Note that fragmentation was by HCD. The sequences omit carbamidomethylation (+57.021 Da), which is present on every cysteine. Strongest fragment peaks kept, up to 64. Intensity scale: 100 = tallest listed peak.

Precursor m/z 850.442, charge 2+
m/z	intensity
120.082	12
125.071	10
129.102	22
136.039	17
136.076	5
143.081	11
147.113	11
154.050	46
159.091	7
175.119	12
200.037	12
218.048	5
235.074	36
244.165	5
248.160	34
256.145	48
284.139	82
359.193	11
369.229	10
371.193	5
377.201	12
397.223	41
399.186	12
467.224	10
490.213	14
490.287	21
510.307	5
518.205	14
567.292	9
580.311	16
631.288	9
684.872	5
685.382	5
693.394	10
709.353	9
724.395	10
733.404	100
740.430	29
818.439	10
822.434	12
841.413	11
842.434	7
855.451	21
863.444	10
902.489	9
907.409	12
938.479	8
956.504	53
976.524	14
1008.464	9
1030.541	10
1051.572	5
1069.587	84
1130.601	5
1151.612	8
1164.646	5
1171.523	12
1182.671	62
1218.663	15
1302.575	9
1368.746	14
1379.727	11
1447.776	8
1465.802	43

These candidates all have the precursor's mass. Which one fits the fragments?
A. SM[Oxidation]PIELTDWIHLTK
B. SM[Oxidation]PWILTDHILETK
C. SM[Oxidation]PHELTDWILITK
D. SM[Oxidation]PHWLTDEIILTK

(B)

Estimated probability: 99%
Ion assignments: 733.404 (y12^2) | 1069.587 (y9) | 284.139 (int. PW) | 1182.671 (y10) | 956.504 (y8) | 256.145 (int. PW-CO) | 1465.802 (y12) | 397.223 (int. PWI) | 235.074 (b2) | 248.160 (y2) | 740.430 (y6) | 129.102 (y1-H2O) | 855.451 (y7) | 490.287 (y4) | 518.205 (b4) | 490.213 (a4) | 1368.746 (y11) | 377.201 (y3) | 147.113 (y1) | 359.193 (y3-H2O) | 818.439 (precursor-CH4SO^2) | 724.395 (y12-H2O^2) | 467.224 (int. LTDH) | 631.288 (b5) | 567.292 (b5-CH4SO) | 1447.776 (y12-H2O) | 159.091 (immonium W) | 1051.572 (y9-H2O) | 684.872 (y11^2) | 1164.646 (y10-H2O) | 510.307 (int. PWIL)